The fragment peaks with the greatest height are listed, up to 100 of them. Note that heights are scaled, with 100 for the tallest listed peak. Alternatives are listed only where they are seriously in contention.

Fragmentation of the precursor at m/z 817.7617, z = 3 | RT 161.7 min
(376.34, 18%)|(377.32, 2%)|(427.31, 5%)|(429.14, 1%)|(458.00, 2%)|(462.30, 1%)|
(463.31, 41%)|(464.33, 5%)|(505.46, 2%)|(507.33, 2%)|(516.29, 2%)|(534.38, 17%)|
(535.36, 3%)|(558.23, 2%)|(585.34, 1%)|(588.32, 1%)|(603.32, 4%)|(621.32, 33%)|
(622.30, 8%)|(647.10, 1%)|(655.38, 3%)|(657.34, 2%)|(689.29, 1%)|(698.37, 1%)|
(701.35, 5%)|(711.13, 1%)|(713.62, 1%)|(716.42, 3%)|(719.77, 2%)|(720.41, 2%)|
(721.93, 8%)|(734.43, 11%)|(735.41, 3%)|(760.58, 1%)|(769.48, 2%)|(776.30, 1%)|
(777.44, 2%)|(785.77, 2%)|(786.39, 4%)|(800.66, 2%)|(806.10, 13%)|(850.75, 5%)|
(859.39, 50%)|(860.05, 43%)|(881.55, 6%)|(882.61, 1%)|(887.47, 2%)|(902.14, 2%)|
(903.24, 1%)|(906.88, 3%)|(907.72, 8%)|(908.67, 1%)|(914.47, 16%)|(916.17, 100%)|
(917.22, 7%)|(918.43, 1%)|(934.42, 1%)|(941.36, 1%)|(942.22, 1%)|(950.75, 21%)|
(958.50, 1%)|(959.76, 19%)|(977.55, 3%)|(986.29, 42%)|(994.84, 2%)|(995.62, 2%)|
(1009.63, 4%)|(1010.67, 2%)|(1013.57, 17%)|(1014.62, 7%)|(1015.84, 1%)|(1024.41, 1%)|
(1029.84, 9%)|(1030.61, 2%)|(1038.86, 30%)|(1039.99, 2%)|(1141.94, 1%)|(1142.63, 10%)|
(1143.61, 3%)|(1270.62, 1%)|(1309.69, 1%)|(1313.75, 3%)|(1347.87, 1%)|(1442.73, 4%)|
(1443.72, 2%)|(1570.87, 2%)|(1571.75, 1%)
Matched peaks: 376.34 [y1], 377.32 [y1 iso1], 463.31 [y2], 464.33 [y2 iso1], 516.29 [y3-H2O], 534.38 [y3], 535.36 [y3 iso1], 603.32 [y4-H2O], 621.32 [y4], 622.30 [y4 iso1], 655.38 [y10^2], 701.35 [b4], 716.42 [y5-H2O], 721.93 [b11^2], 734.43 [y5], 735.41 [y5 iso1], 769.48 [y12^2], 859.39 [b13^2], 881.55 [y6], 882.61 [y6 iso1], 914.47 [b6], 916.17 [b14^2], 950.75 [b15-H2O^2], 959.76 [b15^2], 986.29 [b16-H2O^2], 1009.63 [y7], 1010.67 [y7 iso1], 1013.57 [b7], 1014.62 [b7 iso1], 1029.84 [b17-H2O^2], 1038.86 [b17^2], 1142.63 [b8], 1143.61 [b8 iso1], 1309.69 [y10], 1313.75 [b10], 1442.73 [b11], 1443.72 [b11 iso1], 1570.87 [b12], 1571.75 [b12 iso1]
Candidate: (tmt)-EDNINVVEGNEQFISASK(tmt)
Assignment confidence: confident
Modifications: a TMT 6/10/11-plex tag on the N-terminus and a TMT 6/10/11-plex tag on K18
Chemical formula: C100[13C]8H173N25[15N]2O37
Mass error: -2.5 ppm
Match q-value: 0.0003
Source protein: Serine protease 1 (PRSS1, P00760)
Protein's organism: Bos taurus
Neutral mass: 2450.263 Da
Order taken from the database: E1-I4, N5-V6, G9-N10

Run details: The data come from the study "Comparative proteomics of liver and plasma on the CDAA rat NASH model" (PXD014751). The specimen is from Rattus norvegicus. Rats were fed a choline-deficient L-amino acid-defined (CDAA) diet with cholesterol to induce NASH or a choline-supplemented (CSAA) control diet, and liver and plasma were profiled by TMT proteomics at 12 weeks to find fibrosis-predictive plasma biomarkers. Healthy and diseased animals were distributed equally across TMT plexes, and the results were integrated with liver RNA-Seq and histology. Sample conditions: strain: Han Wistar (RjHan:WI); time: 12 weeks on diet; diet: CDAA and CSAA animals mixed in one TMT plex. Proteins were cut into peptides with trypsin. The peptide ions were fragmented by CID; the mass spectrometer was Orbitrap Fusion Lumos. Fragment tolerance: 0.5 m/z.